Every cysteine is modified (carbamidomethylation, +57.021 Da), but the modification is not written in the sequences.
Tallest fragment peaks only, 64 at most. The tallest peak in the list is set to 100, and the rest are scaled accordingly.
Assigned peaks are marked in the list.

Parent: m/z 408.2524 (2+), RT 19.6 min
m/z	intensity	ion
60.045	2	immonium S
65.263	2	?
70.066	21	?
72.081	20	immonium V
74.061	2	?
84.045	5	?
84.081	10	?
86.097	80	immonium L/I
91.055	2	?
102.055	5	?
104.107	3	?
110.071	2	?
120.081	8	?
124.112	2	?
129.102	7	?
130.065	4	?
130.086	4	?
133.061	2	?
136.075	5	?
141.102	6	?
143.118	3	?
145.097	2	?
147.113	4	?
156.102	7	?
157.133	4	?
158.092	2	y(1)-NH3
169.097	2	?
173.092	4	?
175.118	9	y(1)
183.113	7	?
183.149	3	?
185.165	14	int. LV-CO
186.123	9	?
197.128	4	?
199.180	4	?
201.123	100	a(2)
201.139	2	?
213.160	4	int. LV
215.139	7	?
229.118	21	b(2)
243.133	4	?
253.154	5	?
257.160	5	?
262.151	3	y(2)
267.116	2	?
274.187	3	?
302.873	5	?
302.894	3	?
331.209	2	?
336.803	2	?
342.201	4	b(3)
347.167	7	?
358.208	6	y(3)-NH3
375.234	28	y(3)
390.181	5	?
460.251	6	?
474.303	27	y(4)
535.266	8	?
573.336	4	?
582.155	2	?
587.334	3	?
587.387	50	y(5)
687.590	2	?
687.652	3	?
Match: LDLVISR
ID confidence: possible, 50%
Other possibilities: LDLVLSR [possible, 50%]

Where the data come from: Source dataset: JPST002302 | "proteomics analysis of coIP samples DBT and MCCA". Sample source (organism): Mus musculus. Digestion enzyme: trypsin. Run on Q Exactive, fragmented with HCD.